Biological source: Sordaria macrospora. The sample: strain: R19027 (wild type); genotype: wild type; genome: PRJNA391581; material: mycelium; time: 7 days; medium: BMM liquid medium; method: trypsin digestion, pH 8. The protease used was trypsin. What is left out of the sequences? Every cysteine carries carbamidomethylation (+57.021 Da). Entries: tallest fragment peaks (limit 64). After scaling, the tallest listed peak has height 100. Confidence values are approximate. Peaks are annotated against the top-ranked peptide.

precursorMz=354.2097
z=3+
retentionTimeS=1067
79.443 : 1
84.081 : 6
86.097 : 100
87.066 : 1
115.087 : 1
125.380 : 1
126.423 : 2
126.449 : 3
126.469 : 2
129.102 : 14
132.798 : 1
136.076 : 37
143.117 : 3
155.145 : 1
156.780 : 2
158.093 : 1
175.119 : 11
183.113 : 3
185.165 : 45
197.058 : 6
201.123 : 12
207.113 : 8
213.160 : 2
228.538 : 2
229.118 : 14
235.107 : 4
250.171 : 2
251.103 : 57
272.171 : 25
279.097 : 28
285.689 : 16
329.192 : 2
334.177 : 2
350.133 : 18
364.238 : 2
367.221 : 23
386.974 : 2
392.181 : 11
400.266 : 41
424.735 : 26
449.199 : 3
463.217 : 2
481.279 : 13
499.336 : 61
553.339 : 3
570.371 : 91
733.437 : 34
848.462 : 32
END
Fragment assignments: immonium K-17 at 84.081 | immonium L/I at 86.097 | immonium Y at 136.076 | y(1)-17 at 158.093 | y(1) at 175.119 | a(2) at 185.165 | internal ID-28 at 201.123 | internal YA-28 at 207.113 | b(2) at 213.160 | internal ID at 229.118 | internal YA at 235.107 | y(4)^2+ at 250.171 | internal DY-28 at 251.103 | y(2) at 272.171 | internal DY at 279.097 | y(5)^2+ at 285.689 | internal YAV at 334.177 | internal DYA at 350.133 | y(6)^2+ at 367.221 | internal IDY at 392.181 | y(3) at 400.266 | y(7)^2+ at 424.735 | internal DYAV at 449.199 | internal IDYA at 463.217 | y(8)^2+ at 481.279 | y(4) at 499.336 | y(5) at 570.371 | y(6) at 733.437 | y(7) at 848.462
Peptide call: VIDYAVKPR
Match confidence: near certain
Chemical formula: C49H81N13O13
Monoisotopic mass: 1059.6077 Da
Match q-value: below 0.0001
Protein: Probable electron transfer flavoprotein subunit beta (SMACR_04787, A0A8S9A5B2)
Position in protein: 78-86
Species: Sordaria macrospora
Observed mass: 1059.607 Da
Order not shown by the fragments: none